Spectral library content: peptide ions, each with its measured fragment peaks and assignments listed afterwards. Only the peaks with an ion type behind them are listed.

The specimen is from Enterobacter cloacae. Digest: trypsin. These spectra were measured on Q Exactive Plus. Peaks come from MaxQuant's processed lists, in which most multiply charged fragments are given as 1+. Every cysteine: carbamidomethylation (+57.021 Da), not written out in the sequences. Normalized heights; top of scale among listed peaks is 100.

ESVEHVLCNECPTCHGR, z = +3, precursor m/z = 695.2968
175.12 (11) [y1+]
199.07 (4) [b2-H2O+]
232.14 (6) [y2+]
244.09 (3) [internal NE]
369.20 (4) [y3+]
404.13 (4) [internal CNE]
444.19 (5) [y7++]
529.24 (5) [y4+]
564.25 (4) [b5-H2O+]
582.26 (7) [b5+]
630.28 (8) [y5+]
663.31 (10) [b6-H2O+]
681.32 (11) [b6+]
727.33 (100) [y6+]
776.40 (14) [b7-H2O+]
794.41 (7) [b7+]
887.37 (17) [y7+]
936.43 (3) [b8-H2O+]
954.45 (4) [b8+]
1068.48 (6) [b9+]
1179.53 (4) [b10-H2O+]
1197.53 (8) [b10+]
Probability correct: 99%